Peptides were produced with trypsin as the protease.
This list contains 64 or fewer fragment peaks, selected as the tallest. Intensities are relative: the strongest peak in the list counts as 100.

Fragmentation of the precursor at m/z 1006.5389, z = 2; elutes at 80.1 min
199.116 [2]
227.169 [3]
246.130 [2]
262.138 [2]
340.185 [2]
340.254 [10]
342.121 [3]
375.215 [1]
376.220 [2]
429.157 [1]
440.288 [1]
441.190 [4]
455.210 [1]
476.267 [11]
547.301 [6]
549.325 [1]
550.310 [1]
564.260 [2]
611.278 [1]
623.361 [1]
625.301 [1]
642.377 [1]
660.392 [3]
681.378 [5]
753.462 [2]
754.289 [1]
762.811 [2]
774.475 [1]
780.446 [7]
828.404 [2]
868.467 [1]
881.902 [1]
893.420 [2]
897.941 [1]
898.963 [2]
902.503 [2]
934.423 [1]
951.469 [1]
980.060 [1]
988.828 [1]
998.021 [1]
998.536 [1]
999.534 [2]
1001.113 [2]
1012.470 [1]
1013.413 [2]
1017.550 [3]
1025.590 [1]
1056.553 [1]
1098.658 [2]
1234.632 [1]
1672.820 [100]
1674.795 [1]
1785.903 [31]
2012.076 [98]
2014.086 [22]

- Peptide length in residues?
  Its length is 18 residues.

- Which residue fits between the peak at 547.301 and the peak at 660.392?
  Peak-to-peak difference 113.091; matches leucine or isoleucine (L/I), residue mass 113.084.

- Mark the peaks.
  262.14: y2 +DK
375.22: y3 +I
476.27: y4 +T
547.30: y5 +A
660.39: y6 +L
902.50: y8 +EL
1017.55: y9 +D
1672.82: y15
1785.90: y16 +L
340.25: b3 +ILL
681.38: b6 +PED
780.45: b7 +V
642.38: y6-H2O
999.53: y9-H2O
828.40: y15-NH3 2+
998.02: parent-NH3 2+
2012.08: parent
340.19: internal LPE
455.21: internal LPED

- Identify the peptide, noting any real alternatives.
  ILLPEDVSQDELLATIDK (confidence 99%)

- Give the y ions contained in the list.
  y2, y3, y4, y5, y6, y8, y9, y15 and y16.